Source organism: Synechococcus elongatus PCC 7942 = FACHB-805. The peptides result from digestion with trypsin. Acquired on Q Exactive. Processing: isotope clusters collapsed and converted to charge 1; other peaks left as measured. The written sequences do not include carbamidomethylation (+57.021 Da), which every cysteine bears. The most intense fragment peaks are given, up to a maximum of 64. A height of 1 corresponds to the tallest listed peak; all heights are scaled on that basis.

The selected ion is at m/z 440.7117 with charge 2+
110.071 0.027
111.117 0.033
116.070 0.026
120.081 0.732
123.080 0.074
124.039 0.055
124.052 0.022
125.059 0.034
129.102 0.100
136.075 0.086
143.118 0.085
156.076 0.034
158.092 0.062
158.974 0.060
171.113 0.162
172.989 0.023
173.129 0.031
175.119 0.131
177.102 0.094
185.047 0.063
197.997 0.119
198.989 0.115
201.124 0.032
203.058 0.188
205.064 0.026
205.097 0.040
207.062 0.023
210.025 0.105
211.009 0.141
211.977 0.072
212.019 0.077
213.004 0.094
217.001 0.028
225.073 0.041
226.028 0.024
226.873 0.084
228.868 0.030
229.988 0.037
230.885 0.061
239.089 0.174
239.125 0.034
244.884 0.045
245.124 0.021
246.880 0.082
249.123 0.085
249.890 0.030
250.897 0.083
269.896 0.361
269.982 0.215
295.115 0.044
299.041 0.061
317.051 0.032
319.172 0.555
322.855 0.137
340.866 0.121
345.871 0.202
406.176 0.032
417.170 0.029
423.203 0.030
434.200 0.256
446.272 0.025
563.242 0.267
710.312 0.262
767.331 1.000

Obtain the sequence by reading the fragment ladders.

The precursor's neutral mass is 879.409 Da, given m/z 440.7117 and charge 2+.

We read the y series from the C-terminus, starting from water plus a proton (19.018):
y1 175.119: +156.101 = R
y3 319.172: +144.053 = a gap, perhaps G + S
y4 434.200: +115.028 = D
y5 563.242: +129.042 = E
y6 710.312: +147.070 = F
y7 767.331: +57.019 = G
Delta (MH+ - last y): 113.09 = L/I

Together the steps give LGFED<144.053>R, with each open stretch written as its mass. L = Leu or Ile.

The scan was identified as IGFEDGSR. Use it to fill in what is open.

GS weighs 144.053, for the gap of 144.053.
Peptide mass: 879.409 Da (calculated).

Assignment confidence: confident, 99%
Assignments:
ion	m/z
y1	175.12
y3	319.17
y4	434.20
y5	563.24
y6	710.31
y7	767.33
b2	171.11
y1-NH3	158.09
y2-NH3	245.12
y4-NH3	417.17
a2	143.12
internal GF-CO	177.10
internal GF	205.10
imm. F	120.08